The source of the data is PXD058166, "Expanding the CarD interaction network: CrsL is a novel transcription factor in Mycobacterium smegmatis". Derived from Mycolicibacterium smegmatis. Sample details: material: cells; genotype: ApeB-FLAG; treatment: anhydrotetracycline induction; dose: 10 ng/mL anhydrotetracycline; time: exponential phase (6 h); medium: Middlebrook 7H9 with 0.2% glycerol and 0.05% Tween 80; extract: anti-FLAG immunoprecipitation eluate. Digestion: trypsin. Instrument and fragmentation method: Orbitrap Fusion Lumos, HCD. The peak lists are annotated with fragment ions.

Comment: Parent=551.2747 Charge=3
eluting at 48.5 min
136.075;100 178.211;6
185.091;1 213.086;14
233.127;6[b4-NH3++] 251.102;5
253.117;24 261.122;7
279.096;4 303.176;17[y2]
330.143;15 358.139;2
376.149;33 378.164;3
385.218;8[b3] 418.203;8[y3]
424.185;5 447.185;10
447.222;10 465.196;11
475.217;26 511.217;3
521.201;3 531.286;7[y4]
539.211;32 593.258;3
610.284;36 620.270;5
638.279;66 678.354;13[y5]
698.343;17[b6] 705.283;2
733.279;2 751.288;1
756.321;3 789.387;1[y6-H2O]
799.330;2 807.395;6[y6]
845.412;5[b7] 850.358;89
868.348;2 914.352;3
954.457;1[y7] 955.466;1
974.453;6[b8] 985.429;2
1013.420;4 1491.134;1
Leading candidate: RLDPSEFEFLDQR
Estimated confidence: 99%
Mods: none; Formula: C73H110N20O24; Calculated monoisotopic mass: 1650.8002 Da; Mass error: +1.3 ppm; Bond coverage: 7 of 12; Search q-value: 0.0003; Order taken from the database: R1-D3, P4-E6, Q12-R13